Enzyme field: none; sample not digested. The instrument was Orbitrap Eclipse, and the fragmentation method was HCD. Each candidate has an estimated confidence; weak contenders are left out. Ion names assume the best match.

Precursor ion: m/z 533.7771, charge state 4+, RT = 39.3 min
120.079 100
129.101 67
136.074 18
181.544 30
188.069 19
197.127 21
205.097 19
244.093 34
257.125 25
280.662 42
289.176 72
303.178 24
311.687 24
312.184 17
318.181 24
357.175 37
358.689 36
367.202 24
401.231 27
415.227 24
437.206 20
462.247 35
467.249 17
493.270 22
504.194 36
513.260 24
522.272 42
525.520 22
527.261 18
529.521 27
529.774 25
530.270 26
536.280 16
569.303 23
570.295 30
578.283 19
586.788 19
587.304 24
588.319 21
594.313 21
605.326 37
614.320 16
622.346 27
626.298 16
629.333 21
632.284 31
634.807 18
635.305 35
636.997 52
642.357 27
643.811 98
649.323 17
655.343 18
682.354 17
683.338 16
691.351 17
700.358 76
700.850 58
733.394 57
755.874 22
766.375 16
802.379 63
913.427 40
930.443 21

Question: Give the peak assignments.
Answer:
- y2 +HT, 257.125
- y4 +SC[+57.0215], 504.194
- y5 +K, 632.284
- y7 +GL, 802.379
- y8 +Q, 930.443
- y9 2+ +L, 522.272
- y10 2+ +E, 586.788
- y11 2+ +N, 643.811
- y12 2+ +L, 700.358
- b2 2+ +KK, 129.101
- b6 2+, 303.178
- b7 +Q, 733.394
- b7 2+, 367.202
- y8-NH3, 913.427
- y9-H2O 2+, 513.260
- y10-NH3 2+, 578.283
- y11-H2O 2+, 634.807
- y11-NH3 2+, 635.305
- y12-H2O 2+, 691.351
- y13-NH3 2+, 755.874
- b6-NH3, 588.319
- b7-NH3 2+, 358.689
- b8-NH3 2+, 415.227
- b10-H2O 2+, 536.280
- precursor-NH3 4+, 529.521
- internal-NE, 244.093
- internal-LNE, 357.175
- imm F, 120.079
- precursor-NH3 4+ M+1, 529.774

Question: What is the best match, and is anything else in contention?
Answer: KKGGSFQLNELQGLKSC[+57.0215]HT
Confidence in the match: 0.99

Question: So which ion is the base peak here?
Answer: It is imm F at m/z 120.079: the immonium ion of phenylalanine.